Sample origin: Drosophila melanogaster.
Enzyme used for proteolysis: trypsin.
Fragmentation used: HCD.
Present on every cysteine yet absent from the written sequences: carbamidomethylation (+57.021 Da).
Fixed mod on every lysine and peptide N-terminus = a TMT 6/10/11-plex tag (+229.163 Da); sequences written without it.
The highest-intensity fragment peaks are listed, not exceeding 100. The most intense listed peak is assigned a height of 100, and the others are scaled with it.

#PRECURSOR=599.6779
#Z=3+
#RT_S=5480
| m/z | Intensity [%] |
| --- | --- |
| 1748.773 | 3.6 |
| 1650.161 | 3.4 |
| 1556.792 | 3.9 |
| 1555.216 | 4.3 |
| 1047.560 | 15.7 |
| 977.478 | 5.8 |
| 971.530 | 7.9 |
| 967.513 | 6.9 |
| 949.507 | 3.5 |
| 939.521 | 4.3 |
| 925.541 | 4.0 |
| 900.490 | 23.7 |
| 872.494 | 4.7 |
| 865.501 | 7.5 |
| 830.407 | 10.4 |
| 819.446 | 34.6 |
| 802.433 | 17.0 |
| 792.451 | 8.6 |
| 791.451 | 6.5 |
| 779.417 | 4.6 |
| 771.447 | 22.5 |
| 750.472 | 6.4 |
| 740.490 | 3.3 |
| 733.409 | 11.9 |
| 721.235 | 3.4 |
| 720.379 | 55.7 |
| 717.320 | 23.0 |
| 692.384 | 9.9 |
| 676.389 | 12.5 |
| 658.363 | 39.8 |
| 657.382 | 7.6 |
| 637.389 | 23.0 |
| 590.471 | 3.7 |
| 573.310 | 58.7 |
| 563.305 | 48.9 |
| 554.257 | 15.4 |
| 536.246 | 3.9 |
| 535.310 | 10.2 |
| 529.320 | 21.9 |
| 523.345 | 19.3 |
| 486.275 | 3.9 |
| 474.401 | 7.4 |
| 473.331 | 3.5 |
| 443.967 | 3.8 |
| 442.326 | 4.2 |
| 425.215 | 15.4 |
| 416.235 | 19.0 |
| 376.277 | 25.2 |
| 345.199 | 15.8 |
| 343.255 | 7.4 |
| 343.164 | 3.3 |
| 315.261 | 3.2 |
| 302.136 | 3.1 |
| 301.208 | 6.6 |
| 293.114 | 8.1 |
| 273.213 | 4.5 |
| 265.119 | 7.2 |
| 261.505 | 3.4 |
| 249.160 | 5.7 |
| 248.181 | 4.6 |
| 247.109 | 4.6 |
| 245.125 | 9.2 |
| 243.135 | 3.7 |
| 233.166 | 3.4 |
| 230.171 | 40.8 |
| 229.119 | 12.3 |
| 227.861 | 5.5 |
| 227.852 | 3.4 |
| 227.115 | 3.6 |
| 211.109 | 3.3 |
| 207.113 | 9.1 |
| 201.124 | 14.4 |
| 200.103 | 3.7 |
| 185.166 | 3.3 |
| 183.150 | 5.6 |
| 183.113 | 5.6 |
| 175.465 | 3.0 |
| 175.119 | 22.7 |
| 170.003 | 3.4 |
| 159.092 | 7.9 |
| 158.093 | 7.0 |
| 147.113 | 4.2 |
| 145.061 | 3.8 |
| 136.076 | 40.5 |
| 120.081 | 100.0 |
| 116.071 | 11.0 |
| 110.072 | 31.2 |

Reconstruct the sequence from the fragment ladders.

Since the precursor at m/z 599.6779 has charge 3+, its neutral mass is 1796.012 Da.

The y series is read from the C-terminus and starts from water plus a proton (19.018):
y1 376.277: +357.259 = K(+229.16)
y2 523.345: +147.068 = F
y3 637.389: +114.044 = N
y4 750.472: +113.083 = L/I
y5 865.501: +115.029 = D
From the last y ion up to MH+: 931.52 = an unread stretch

b series, read from the N-terminus, beginning at a proton (1.007):
b1 345.199: +344.192 = D with the terminal +229.16
b3 573.310: +228.111 = possibly D + L/I, or E + V, or M + P (order not shown)
b4 720.379: +147.069 = F
b5 819.446: +99.067 = V
b7 1047.560: +228.114 = possibly D + L/I, or E + V (order not shown)

From b 819.446, y 865.501 and the neutral mass: 113.08 = L/I

These singly charged ions give only part of the sequence: D<228.111>FVLDLNFK. L = Leu or Ile.

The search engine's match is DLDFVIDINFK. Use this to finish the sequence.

The gap of 228.111 is LD, calculated 228.111.
Calculated mass 1796.013 Da; observed 1796.012 Da.

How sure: firm
Assignments:
| m/z | ion |
|---|---|
| 120.081 | immonium F |
| 230.171 | whole tag |
| 343.164 | internal-DIN |
| 345.199 | b1 |
| 376.277 | y1 |
| 523.345 | y2 |
| 573.310 | b3 |
| 637.389 | y3 |
| 692.384 | a4 |
| 720.379 | b4 |
| 750.472 | y4 |
| 791.451 | a5 |
| 819.446 | b5 |
| 865.501 | y5 |
| 1047.560 | b7 |